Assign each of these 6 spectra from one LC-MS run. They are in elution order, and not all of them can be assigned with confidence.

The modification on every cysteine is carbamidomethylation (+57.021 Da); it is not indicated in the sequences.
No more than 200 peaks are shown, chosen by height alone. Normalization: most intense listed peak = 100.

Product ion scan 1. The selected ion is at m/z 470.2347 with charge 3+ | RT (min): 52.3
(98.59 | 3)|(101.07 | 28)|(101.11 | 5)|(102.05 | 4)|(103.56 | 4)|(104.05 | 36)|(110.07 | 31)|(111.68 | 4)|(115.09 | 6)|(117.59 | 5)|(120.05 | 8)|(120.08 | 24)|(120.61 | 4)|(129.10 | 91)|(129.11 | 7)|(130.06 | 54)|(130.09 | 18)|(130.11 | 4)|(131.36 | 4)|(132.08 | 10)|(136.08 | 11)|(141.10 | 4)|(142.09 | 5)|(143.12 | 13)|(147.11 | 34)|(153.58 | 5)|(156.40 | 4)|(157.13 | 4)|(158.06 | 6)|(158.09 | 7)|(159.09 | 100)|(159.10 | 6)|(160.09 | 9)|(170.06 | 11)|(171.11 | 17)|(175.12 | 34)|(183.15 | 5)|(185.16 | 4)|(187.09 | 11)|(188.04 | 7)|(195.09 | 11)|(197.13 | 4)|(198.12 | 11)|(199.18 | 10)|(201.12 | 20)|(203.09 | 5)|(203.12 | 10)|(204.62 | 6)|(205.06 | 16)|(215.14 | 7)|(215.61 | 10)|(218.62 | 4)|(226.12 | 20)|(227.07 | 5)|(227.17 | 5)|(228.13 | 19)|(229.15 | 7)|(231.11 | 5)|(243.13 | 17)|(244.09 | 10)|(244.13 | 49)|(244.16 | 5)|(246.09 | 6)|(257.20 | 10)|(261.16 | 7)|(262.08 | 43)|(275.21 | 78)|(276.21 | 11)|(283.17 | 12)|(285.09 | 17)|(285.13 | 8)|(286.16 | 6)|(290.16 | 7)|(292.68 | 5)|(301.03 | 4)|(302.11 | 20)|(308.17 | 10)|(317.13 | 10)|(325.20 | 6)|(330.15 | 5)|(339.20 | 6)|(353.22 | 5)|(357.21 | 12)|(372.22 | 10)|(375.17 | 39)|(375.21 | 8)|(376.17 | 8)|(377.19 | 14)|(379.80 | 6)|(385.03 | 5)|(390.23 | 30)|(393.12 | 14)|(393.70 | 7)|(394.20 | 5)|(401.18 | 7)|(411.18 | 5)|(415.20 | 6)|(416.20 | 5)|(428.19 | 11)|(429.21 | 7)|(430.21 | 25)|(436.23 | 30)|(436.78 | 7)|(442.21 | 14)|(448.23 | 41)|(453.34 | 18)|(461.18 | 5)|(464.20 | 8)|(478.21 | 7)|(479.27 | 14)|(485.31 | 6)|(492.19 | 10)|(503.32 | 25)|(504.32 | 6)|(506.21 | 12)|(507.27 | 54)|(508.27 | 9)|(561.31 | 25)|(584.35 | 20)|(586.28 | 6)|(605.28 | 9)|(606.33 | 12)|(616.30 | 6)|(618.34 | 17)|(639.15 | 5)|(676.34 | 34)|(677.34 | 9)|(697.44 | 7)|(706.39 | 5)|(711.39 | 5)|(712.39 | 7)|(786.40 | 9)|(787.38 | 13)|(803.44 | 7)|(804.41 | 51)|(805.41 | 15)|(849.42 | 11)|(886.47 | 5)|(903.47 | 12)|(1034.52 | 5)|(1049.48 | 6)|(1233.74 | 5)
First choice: LGGM(ox)MVWDLN(deam)KK
ID confidence: medium, 75%
Competing matches: LGGMM(ox)VWDLN(deam)KK [very low, 25%]
The peaks do not settle the modification site.
Ion assignments, taking the likeliest candidate:
101.11	immonium K
104.05	immonium M
129.10	y1-H2O
130.09	y1-NH3
143.12	a2
147.11	y1
159.09	immonium W
160.09	immonium W iso1
171.11	b2
228.13	b3
257.20	y2-H2O
262.08	int. GGM(ox)
275.21	y2
276.21	y2 iso1
357.21	int. LN(deam)K
372.22	y3-H2O
375.17	b4
376.17	b4 iso1
390.23	y3
393.12	int. GGM(ox)M
442.21	b5-CH4SO
478.21	a5
485.31	y4-H2O
503.32	y4
504.32	y4 iso1
506.21	b5
605.28	b6
618.34	y5
886.47	y7-NH3

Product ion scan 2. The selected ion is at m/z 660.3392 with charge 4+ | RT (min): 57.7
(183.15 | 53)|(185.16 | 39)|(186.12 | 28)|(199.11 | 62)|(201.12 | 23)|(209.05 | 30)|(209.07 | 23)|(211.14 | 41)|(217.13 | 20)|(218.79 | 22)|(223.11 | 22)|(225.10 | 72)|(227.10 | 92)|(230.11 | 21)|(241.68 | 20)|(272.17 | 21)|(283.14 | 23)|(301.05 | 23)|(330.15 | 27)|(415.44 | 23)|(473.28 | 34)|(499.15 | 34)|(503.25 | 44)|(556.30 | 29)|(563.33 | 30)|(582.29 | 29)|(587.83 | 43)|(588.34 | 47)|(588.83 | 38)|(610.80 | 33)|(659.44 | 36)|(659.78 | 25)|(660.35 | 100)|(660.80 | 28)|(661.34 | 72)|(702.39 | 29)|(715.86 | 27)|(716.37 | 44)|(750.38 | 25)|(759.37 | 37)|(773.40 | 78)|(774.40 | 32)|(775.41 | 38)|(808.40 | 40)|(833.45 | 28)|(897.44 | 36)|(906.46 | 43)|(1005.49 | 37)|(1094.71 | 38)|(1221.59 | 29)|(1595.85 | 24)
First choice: SIEAHGAVLSELPIGASPQSHHFPR via the M+1 peak
ID confidence: fairly high, 90%
Competing matches: nothing close
Ion assignments:
201.12	b2
272.17	y2
503.25	y8^2+
556.30	y4
582.29	y10^2+
610.80	y11^2+
715.86	y13^2+
716.37	y13^2+ iso1
773.40	b16^2+
1005.49	y8

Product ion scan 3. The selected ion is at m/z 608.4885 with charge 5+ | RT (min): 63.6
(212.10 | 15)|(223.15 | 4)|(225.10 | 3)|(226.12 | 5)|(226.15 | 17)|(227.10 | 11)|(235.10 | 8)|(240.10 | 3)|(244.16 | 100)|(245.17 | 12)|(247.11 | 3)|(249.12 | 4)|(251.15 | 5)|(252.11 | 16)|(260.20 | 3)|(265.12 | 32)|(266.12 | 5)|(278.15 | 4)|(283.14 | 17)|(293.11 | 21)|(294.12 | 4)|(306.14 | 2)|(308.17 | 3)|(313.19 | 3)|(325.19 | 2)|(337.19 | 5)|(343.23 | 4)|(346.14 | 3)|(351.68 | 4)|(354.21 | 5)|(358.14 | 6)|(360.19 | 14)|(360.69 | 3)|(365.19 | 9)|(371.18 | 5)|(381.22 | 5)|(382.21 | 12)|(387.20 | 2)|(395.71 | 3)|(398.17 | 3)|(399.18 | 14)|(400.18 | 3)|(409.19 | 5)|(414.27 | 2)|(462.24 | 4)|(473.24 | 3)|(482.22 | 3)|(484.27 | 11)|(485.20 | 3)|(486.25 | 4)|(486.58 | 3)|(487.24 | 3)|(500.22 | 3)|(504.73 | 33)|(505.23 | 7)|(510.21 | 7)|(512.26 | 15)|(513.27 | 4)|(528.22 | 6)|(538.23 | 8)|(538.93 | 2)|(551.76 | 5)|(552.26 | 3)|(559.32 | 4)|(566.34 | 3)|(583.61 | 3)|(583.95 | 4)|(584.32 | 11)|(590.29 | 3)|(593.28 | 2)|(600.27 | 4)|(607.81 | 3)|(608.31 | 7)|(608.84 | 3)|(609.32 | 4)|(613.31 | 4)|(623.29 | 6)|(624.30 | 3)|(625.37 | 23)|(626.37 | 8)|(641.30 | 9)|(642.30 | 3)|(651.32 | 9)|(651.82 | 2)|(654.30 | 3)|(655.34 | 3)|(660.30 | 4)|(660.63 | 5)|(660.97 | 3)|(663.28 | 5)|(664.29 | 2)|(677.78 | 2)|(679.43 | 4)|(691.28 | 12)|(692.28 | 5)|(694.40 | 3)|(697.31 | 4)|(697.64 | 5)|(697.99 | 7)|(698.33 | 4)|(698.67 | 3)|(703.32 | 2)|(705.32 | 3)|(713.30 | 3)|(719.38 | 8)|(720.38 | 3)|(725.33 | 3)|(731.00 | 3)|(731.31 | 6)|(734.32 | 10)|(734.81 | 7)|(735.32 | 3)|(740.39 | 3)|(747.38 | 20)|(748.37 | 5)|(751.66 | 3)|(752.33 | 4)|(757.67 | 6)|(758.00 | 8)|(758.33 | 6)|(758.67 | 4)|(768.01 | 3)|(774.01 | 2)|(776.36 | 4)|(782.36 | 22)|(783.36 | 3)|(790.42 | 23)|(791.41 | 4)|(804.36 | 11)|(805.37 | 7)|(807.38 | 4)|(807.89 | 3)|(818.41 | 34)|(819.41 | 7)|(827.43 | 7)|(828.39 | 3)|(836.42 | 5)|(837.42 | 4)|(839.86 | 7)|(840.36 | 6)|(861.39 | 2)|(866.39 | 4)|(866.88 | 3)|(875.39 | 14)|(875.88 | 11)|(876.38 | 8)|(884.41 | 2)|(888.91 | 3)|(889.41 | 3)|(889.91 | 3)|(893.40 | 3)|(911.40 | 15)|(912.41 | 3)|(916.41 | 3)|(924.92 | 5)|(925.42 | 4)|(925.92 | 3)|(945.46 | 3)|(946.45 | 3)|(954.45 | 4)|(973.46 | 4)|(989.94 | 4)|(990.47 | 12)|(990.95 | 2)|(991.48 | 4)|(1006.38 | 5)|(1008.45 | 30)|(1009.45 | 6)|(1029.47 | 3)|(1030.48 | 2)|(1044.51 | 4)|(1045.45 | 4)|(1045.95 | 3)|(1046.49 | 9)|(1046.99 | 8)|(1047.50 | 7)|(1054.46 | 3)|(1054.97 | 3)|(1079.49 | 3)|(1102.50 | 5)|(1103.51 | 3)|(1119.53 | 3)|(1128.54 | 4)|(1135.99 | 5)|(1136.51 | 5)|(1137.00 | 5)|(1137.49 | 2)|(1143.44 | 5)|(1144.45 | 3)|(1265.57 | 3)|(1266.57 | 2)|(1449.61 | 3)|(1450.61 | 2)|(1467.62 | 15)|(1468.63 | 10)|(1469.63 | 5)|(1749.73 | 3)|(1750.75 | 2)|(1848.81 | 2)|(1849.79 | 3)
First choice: AAYEFGGHIPGAVHSTWHEYSDPNAVPK via the M+1 peak
ID confidence: fairly high, 90%
Competing matches: nothing close
Ion assignments:
226.12	int. PGA
226.15	y2-H2O
244.16	y2
245.17	y2 iso1
252.11	int. GGH
278.15	a3
283.14	int. PNA
306.14	b3
308.17	int. GHI
313.19	y6^2+
325.19	int. PGAV
343.23	y3
365.19	int. GGHI
382.21	int. PNAV
398.17	int. DPNA
399.18	int. FGGH
400.18	int. FGGH iso1
414.27	y4
462.24	int. PGAVH
487.24	y9-NH3^2+
551.76	y10-NH3^2+
552.26	y10-NH3^2+ iso1
625.37	y6
626.37	y6 iso1
697.99	y19^3+
698.33	y19^3+ iso1
698.67	y19^3+ iso2
740.39	y7
807.38	y14-NH3^2+
807.89	y14-NH3^2+ iso1
827.43	y8
875.39	b24^3+
884.41	y15^2+
924.92	y16-H2O^2+
925.42	y16-H2O^2+ iso1
925.92	y16-H2O^2+ iso2
946.45	b9
973.46	y9-NH3
990.47	y9
991.48	y9 iso1
1046.49	y19^2+
1046.99	y19^2+ iso1
1047.50	y19^2+ iso2
1102.50	y10-NH3
1119.53	y10

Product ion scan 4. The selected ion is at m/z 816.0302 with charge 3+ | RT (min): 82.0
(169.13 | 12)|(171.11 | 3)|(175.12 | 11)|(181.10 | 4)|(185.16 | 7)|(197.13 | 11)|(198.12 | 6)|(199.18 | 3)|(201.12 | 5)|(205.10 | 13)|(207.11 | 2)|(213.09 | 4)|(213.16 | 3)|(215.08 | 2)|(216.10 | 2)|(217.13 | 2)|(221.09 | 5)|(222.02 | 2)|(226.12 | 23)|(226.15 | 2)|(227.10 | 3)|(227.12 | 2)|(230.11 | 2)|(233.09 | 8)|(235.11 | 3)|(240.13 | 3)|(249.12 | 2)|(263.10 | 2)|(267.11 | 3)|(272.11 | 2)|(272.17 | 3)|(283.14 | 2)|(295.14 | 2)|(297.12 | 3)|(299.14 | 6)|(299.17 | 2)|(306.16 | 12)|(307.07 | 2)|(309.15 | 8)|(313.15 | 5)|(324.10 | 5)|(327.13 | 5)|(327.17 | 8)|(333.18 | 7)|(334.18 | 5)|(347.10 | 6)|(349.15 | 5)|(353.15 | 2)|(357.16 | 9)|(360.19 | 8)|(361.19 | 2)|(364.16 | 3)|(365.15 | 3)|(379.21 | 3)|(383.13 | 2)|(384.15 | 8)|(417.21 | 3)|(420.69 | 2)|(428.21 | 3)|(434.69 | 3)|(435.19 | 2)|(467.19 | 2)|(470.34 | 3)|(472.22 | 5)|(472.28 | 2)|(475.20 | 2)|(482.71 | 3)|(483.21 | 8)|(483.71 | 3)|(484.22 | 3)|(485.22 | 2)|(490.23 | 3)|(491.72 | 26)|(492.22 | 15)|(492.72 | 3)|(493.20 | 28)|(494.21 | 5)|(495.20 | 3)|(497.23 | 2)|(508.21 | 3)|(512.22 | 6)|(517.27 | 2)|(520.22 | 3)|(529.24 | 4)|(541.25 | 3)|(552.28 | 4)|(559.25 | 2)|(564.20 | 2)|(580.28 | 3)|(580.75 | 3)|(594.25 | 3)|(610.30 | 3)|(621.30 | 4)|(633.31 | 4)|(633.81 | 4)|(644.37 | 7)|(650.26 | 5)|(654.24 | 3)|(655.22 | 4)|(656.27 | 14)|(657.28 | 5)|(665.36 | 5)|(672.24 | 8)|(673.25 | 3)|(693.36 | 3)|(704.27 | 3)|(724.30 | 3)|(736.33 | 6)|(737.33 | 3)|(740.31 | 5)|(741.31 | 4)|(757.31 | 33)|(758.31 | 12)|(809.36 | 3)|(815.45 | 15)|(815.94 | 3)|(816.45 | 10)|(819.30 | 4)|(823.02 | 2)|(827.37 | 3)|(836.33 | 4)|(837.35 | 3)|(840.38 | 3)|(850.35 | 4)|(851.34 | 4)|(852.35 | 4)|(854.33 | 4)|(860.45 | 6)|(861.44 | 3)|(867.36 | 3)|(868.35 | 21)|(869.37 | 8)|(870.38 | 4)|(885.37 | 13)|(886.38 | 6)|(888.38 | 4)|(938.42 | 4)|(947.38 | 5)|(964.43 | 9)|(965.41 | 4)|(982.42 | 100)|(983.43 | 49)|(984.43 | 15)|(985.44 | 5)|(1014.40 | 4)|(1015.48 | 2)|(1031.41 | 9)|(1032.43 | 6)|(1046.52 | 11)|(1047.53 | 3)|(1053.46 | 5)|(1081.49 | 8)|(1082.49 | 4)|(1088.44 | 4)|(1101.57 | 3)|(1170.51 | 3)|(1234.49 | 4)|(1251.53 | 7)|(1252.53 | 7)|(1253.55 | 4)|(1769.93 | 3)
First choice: FSNYCPVYYGLVPQTYCGEK via the M+1 peak
ID confidence: high, 99%
Competing matches: nothing close
Ion assignments:
169.13	int. PV-CO
171.11	int. GL
185.16	int. LV-CO
197.13	int. PV
198.12	int. PQ-CO
207.11	a2
213.16	int. LV
221.09	int. YG
226.12	int. PQ
227.12	int. PQ iso1
235.11	b2
299.14	int. YY-CO
309.15	int. PQT-H2O
324.10	int. YC
327.13	int. YY
327.17	int. PQT
333.18	y3
334.18	int. YGL
347.10	int. CGE
349.15	b3
357.16	int. CPV
360.19	int. PVY
361.19	int. PVY iso1
384.15	int. YYG
475.20	y4-H2O
482.71	y8-H2O^2+
483.21	y8-NH3^2+
483.71	y8-NH3^2+ iso1
490.23	int. PQTY
491.72	y8^2+
492.22	y8^2+ iso1
492.72	y8^2+ iso2
493.20	y4
494.21	y4 iso1
512.22	b4
520.22	int. YCPV
541.25	y9^2+
650.26	int. PQTYC
654.24	b5-H2O
655.22	b5-NH3
656.27	y5
672.24	b5
673.25	b5 iso1
693.36	int. PVYYGL
757.31	y6
758.31	y6 iso1
850.35	b7-H2O
851.34	b7-NH3
852.35	b7-NH3 iso1
867.36	y7-H2O
868.35	b7
885.37	y7
886.38	y7 iso1
964.43	y8-H2O
965.41	y8-NH3
982.42	y8
983.43	y8 iso1
984.43	y8 iso2
985.44	y8 iso3
1014.40	b8-NH3
1031.41	b8
1081.49	y9
1082.49	y9 iso1
1234.49	b10-NH3

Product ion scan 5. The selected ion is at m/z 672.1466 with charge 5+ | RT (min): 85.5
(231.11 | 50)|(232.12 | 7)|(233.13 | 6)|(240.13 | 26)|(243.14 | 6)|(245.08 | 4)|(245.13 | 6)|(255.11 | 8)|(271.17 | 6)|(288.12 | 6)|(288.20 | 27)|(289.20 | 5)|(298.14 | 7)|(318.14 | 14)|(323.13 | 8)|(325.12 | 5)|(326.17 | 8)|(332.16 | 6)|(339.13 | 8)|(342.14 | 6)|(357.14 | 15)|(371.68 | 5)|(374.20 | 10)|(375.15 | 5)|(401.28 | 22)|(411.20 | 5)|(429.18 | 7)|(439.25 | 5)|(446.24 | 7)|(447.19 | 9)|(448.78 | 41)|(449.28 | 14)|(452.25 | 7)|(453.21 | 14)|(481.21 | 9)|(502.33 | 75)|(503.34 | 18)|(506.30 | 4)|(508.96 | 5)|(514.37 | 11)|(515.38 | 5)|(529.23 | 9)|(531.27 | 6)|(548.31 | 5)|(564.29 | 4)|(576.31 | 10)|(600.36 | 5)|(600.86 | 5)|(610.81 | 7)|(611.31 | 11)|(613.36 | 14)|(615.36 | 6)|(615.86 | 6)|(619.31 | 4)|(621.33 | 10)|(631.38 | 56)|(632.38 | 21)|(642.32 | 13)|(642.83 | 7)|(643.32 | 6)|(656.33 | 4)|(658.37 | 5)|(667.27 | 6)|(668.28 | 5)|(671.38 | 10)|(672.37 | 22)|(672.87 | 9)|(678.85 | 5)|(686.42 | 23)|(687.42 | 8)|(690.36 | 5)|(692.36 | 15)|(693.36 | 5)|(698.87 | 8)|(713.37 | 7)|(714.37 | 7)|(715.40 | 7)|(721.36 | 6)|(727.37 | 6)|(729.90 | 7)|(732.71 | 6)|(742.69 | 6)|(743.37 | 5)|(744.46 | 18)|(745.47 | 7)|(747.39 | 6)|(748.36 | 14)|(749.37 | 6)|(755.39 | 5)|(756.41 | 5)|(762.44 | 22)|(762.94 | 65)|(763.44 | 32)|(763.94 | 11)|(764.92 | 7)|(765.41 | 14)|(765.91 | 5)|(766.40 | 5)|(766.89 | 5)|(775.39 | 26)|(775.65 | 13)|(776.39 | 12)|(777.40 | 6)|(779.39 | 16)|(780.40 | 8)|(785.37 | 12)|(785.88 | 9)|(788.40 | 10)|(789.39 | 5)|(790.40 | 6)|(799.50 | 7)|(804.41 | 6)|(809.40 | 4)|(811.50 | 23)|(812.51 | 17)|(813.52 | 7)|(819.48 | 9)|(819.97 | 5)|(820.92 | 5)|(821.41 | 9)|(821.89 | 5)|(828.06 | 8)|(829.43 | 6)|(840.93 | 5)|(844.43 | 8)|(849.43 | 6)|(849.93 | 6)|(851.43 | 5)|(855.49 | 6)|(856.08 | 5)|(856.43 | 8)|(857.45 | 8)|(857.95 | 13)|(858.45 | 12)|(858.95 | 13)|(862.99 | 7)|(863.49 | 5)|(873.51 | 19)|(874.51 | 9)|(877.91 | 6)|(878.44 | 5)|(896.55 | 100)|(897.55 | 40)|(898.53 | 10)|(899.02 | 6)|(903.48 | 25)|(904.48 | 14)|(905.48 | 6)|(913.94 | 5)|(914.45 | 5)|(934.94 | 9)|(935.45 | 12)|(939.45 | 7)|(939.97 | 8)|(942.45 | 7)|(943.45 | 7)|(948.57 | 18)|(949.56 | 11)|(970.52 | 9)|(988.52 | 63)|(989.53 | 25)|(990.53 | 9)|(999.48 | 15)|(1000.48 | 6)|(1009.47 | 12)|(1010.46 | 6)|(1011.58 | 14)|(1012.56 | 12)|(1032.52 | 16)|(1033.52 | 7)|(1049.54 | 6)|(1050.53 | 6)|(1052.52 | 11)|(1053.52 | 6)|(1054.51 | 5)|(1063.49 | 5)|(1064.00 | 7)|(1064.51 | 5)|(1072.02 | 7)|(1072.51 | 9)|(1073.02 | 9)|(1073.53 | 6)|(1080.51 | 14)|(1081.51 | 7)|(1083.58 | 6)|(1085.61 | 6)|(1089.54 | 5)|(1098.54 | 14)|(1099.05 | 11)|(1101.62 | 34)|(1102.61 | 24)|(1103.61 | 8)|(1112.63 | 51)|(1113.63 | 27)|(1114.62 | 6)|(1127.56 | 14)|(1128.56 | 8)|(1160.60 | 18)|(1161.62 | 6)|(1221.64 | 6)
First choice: GSLPYRNPFKPGYYGEANNKIDELETLIR via the M+2 peak
ID confidence: medium, 80%
Competing matches: nothing close
Ion assignments:
240.13	b3-H2O
271.17	y2-NH3
288.20	y2
289.20	y2 iso1
318.14	int. PGY
401.28	y3
446.24	int. KPGY
502.33	y4
503.34	y4 iso1
531.27	int. PYRN
613.36	y5-H2O
615.36	y10^2+
615.86	y10^2+ iso1
631.38	y5
632.38	y5 iso1
667.27	int. PGYYGE
668.28	int. PGYYGE iso1
690.36	int. PFKPGY
744.46	y6
745.47	y6 iso1
756.41	y13-NH3^2+
764.92	y13^2+
775.39	int. PYRNPF
776.39	int. PYRNPF iso1
788.40	b7
820.92	b14^2+
828.06	b22^3+
829.43	y14^2+
849.43	b15^2+
849.93	b15^2+ iso1
855.49	y7-H2O
856.43	y22^3+
857.95	y15^2+
858.45	y15^2+ iso1
858.95	y15^2+ iso2
873.51	y7
874.51	y7 iso1
913.94	b16^2+
914.45	b16^2+ iso1
970.52	y8-H2O
988.52	y8
989.53	y8 iso1
990.53	y8 iso2
1032.52	b9
1033.52	b9 iso1
1063.49	b19^2+
1064.00	b19^2+ iso1
1064.51	b19^2+ iso2
1083.58	y9-H2O
1089.54	y19-NH3^2+
1101.62	y9
1127.56	b20^2+
1160.60	b10

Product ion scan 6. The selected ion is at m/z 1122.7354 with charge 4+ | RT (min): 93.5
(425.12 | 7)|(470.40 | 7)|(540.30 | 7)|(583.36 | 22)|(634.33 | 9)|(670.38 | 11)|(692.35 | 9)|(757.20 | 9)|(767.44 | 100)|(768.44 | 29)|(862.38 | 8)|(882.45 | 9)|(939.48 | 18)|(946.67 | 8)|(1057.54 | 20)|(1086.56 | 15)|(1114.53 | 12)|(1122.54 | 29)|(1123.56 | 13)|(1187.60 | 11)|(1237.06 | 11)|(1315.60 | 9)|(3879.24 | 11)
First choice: SEPFGINNM(ox)HVQHEYFGFEDESMGYSSYTFGDPSPTIPR via the M+2 peak
ID confidence: very low, 25%
Competing matches: SEPFGINNMHVQHEYFGFEDESM(ox)GYSSYTFGDPSPTIPR via the M+2 peak [very low, 25%]
The peaks do not settle the modification site.
Ion assignments, taking the likeliest candidate:
583.36	y5
670.38	y6
767.44	y7
768.44	y7 iso1
882.45	y8
939.48	y9
1086.56	y10
1187.60	y11

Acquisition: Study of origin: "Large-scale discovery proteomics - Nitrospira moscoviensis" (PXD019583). Species: Nitrospira moscoviensis. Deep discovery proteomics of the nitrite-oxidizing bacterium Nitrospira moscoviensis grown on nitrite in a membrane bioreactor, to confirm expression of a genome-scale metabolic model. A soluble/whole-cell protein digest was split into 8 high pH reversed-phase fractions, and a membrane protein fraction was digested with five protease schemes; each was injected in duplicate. Sample details: run type: fraction series; strain: M-1; genome: NZ_CP011801.1; material: cells; medium: NOB mineral salts medium with nitrite; setting: membrane bioreactor, steady state; extract: soluble protein fraction, high pH reversed-phase fractionated; fraction: high pH fraction 6. Digest: trypsin. Spectra were acquired on Q Exactive.